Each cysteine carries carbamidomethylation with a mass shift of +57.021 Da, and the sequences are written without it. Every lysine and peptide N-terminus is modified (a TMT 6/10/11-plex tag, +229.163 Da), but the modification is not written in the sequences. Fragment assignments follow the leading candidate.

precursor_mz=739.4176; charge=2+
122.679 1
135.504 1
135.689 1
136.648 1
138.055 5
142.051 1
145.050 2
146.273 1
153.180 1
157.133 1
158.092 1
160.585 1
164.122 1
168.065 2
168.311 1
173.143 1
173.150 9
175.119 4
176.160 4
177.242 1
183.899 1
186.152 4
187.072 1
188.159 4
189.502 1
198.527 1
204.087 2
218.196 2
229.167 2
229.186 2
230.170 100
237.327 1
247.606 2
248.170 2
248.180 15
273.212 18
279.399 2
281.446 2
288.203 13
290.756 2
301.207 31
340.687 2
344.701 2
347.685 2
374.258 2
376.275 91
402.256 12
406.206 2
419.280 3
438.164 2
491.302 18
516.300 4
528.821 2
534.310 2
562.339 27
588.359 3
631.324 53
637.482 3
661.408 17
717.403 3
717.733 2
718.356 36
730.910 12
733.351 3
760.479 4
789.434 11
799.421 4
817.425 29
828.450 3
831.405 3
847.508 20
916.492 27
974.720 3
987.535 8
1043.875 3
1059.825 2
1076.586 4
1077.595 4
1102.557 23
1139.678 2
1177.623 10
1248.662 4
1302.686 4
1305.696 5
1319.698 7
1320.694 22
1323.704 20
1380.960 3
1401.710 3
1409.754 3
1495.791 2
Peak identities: 376.275 (y1+ +K) | 491.302 (y2+ +D) | 562.339 (y3+ +A) | 661.408 (y4+ +V) | 760.479 (y5+ +V) | 847.508 (y6+ +S) | 1076.586 (y8+ +ND) | 1177.623 (y9+ +T) | 301.207 (b1+ +A) | 402.256 (b2+ +T) | 516.300 (b3+ +N) | 631.324 (b4+ +D) | 718.356 (b5+ +S) | 817.425 (b6+ +V) | 916.492 (b7+ +V) | 987.535 (b8+ +A) | 1102.557 (b9+ +D) | 799.421 (b6-H2O+) | 273.212 (a1+) | 374.258 (a2+) | 789.434 (a6+) | 187.072 (int(AD)) | 230.170 (cleaved tag) | 1077.595 (y8+ 13C)
Suggested sequence: ATNDSVVADK - 0.99
Formula: C57[13C]8H110N14[15N]2O22; Precursor mass error: +1.1 ppm; Matched intensity: 71%; Backbone bonds with an ion: 9 of 9; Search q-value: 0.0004; Protein match: Proteasome subunit beta type-10 (PSMB10, P40306); Position in protein: 59-68; Organism: Homo sapiens; Stretches of unproven order: none

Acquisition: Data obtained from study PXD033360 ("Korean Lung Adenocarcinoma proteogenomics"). Biological source: Homo sapiens. Conditions of this sample: material: lung tissue; clinical group: never-smoker lung adenocarcinoma without EGFR or ALK alteration; extract: tryptic peptides, high-pH reversed-phase fraction, global proteome; fraction: 2. The enzyme used for digestion was trypsin. Instrument and fragmentation method: Q Exactive, HCD.